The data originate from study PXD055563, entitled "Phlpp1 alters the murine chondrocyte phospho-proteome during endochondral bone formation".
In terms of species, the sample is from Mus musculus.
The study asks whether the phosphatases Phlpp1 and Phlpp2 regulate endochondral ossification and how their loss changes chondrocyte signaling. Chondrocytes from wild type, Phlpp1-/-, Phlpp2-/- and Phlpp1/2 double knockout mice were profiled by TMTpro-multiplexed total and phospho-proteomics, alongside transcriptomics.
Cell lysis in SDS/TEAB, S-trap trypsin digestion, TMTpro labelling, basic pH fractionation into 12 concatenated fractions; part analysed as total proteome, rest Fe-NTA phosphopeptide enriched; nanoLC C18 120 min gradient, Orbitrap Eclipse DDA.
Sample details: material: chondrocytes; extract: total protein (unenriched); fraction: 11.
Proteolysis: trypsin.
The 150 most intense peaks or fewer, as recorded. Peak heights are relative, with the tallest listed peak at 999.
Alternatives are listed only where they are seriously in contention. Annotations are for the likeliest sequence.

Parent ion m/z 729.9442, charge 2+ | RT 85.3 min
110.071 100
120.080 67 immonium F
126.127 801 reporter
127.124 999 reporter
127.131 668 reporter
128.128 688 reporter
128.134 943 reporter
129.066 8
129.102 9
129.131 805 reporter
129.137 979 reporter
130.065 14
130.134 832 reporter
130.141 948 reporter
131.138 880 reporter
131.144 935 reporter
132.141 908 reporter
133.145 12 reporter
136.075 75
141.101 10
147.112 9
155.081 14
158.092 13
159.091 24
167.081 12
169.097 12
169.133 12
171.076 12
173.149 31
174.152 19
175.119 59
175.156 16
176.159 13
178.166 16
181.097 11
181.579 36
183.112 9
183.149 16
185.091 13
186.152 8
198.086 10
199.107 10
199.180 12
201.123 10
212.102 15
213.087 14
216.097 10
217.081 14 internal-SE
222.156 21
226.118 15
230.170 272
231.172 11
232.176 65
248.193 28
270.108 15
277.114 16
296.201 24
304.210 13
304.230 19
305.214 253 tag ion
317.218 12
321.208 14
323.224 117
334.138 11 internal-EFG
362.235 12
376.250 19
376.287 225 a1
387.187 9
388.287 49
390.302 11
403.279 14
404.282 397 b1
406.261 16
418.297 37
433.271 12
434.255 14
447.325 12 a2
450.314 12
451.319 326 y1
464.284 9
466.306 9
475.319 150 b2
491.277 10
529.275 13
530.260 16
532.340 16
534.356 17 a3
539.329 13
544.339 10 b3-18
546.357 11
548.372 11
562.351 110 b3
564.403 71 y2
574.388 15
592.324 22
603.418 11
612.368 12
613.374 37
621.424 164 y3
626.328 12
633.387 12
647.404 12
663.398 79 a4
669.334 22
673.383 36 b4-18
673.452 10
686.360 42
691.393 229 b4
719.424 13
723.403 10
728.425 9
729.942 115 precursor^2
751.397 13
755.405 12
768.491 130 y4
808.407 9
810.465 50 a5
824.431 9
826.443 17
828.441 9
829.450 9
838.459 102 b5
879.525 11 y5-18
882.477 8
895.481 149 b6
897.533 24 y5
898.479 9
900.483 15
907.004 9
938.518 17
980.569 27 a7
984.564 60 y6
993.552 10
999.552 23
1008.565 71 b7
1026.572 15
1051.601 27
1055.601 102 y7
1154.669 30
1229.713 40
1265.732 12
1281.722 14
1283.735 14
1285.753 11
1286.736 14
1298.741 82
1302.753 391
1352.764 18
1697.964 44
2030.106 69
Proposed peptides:
#1 (tmtpro)-VASEFGLK(tmtpro): 99%
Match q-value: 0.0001; Protein's organism: Mus musculus; Measured neutral mass: 1457.874 Da; Residues the ladder does not order: none